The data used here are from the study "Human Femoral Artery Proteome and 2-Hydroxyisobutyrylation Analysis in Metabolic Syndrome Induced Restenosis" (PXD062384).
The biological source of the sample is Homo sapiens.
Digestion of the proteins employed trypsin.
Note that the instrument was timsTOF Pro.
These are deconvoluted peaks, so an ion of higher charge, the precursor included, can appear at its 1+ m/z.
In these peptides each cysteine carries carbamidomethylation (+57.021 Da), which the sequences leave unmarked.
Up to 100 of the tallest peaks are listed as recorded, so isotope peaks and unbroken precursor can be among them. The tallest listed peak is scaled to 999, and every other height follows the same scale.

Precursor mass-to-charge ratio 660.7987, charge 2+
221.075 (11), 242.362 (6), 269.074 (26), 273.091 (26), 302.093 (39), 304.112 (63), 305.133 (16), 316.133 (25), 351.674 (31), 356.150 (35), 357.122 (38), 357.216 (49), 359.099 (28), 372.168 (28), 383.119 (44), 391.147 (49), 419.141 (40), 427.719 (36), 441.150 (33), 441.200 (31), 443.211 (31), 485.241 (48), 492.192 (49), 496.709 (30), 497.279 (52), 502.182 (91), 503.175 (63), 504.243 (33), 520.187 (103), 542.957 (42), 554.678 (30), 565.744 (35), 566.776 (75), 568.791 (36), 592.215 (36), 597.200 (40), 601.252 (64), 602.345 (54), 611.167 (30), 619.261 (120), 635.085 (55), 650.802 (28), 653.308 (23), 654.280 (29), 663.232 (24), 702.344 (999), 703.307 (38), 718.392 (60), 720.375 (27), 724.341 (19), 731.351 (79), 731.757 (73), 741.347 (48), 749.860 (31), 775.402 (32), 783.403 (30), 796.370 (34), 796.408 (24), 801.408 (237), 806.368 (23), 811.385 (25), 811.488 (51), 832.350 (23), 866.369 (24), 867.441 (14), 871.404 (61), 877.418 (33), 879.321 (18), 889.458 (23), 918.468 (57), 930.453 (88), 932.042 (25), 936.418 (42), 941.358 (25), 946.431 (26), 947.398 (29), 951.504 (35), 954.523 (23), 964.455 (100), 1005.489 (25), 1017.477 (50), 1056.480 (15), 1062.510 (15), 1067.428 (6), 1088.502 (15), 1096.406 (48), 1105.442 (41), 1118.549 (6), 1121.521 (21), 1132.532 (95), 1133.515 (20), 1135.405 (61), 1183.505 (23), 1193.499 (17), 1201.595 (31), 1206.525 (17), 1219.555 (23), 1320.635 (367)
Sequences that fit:
#1 TSDSEVPDVESR 99%
Calculated mass: 1319.5841 Da
Error: -1.0 ppm
Explained intensity: 41%
Cleavages seen: 6 of 11
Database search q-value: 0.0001
Residues the ladder does not order: P7-R12
Interpreted peaks: 304.112 = b3, 351.674 = y6++, 391.147 = b4, 419.141 = internal SDSE, 441.200 = internal EVPD, 492.192 = a5, 502.182 = b5-H2O, 520.187 = b5, 601.252 = b6-H2O, 619.261 = b6, 702.344 = y6, 783.403 = y7-H2O, 801.408 = y7, 930.453 = y8, 1017.477 = y9, 1132.532 = y10, 1219.555 = y11